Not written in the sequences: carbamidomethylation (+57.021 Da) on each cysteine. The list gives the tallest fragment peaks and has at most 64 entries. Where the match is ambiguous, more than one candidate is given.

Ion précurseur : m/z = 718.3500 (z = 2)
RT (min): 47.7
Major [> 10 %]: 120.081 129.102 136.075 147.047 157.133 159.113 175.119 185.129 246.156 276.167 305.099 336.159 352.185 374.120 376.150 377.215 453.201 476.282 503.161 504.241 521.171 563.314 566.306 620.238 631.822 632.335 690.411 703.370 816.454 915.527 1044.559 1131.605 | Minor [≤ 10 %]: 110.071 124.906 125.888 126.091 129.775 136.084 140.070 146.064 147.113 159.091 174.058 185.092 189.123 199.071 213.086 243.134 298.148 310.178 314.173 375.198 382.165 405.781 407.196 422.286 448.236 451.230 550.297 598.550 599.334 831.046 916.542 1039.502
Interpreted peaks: 146.064 = a1, 157.133 = int LA-CO, 174.058 = b1, 175.119 = y1, 185.129 = int LA, 246.156 = y2, 305.099 = b2, 352.185 = y6++, 374.120 = b3-H2O, 375.198 = y3, 503.161 = b4-H2O, 504.241 = y4, 521.171 = b4, 566.306 = y10++, 620.238 = b5, 631.822 = y11++, 632.335 = y5, 703.370 = y6, 816.454 = y7, 915.527 = y8, 1044.559 = y9, 1131.605 = y10
Proposed peptides:
1. [+42.0106]-MMSEVLAKEEAR (confidence 99%)
Molecular formula: C59H102N16O21S2
Calculated monoisotopic mass: 1434.6847 Da
Precursor mass error: +0.5 ppm
Intensity explained: 53%
Source protein: Signal-transducing adaptor protein 2 (STAP2, Q9UGK3)
Position in protein: 134-145
Species: Homo sapiens
Measured neutral mass: 1434.685 Da

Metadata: The material is from Homo sapiens. The technique used to fragment the peptides was HCD.